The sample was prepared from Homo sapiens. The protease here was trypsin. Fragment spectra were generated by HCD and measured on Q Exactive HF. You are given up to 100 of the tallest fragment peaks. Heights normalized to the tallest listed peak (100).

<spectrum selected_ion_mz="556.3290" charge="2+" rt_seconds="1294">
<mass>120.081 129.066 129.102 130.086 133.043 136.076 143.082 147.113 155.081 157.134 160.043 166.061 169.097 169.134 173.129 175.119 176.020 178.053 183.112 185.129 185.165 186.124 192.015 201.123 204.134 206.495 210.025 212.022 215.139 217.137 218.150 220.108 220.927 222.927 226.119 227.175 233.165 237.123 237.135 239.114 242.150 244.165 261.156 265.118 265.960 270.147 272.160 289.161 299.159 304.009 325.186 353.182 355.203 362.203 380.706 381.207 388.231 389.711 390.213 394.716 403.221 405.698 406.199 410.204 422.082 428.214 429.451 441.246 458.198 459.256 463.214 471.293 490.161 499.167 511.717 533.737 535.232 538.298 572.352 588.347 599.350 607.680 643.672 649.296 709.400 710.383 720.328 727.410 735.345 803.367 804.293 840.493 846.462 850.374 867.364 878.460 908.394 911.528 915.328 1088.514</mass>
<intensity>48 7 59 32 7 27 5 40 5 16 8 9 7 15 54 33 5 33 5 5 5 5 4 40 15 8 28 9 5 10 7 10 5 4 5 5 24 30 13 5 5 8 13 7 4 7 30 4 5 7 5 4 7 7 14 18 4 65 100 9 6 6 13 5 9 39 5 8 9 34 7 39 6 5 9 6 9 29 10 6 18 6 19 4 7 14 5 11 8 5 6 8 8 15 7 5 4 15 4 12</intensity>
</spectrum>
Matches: {"TVAIQGAPGIGK": 0.99}
Formula: C49H86N14O15; Monoisotopic mass: 1110.6397 Da; Error: +3.4 ppm; Share of listed intensity explained: 28%; Bonds covered: 7 of 11; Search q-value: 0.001; Organism: Homo sapiens; Residues the ladder does not order: T1-V2, G6-A7, P8-I10
Labelled peaks: 129.102 [y1-H2O], 130.086 [y1-NH3], 147.113 [y1], 173.129 [a2], 183.112 [b2-H2O], 186.124 [y2-H2O], 201.123 [b2], 204.134 [y2], 226.119 [int. GAP], 244.165 [a3], 272.160 [b3], 325.186 [int. PGIG], 471.293 [y5], 599.350 [y7], 710.383 [y8-NH3], 727.410 [y8], 840.493 [y9], 911.528 [y10]